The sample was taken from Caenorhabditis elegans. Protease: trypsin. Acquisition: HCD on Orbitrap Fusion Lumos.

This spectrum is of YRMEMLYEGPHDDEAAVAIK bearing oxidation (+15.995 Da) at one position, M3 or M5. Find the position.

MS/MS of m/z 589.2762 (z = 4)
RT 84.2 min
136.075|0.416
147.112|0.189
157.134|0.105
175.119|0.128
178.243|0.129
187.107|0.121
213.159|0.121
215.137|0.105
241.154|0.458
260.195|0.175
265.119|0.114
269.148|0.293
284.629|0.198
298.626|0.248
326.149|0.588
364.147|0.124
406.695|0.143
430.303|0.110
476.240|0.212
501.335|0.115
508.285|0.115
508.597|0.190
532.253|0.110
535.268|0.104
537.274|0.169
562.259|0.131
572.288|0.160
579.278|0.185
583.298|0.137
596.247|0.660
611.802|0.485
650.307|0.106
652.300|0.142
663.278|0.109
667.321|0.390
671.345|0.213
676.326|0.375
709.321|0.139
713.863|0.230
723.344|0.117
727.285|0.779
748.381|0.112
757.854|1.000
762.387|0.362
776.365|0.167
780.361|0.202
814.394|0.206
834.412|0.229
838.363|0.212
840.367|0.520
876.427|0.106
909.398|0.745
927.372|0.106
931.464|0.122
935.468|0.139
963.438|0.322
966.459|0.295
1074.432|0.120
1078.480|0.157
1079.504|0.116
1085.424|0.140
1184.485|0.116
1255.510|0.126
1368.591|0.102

The assignment to M3 agrees with b4²⁺ at 298.626 and b4 at 596.247, while the assignment to M5 does not. Site = M3; peptide = YRM[+15.9949]EMLYEGPHDDEAAVAIK.

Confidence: near certain
Peak annotations:
- y14²⁺, 757.85
- b5, 727.29
- b4, 596.25
- b6, 840.37
- y12²⁺, 611.80
- imm(Y), 136.08
- y13-H2O²⁺, 667.32
- y13²⁺, 676.33
- b4²⁺, 298.63
- y15²⁺, 814.39
- y1, 147.11
- y2, 260.20
- y11²⁺, 583.30
- b5²⁺, 364.15
- y9, 931.46
- y5, 501.34
- y4, 430.30
- b15²⁺, 927.37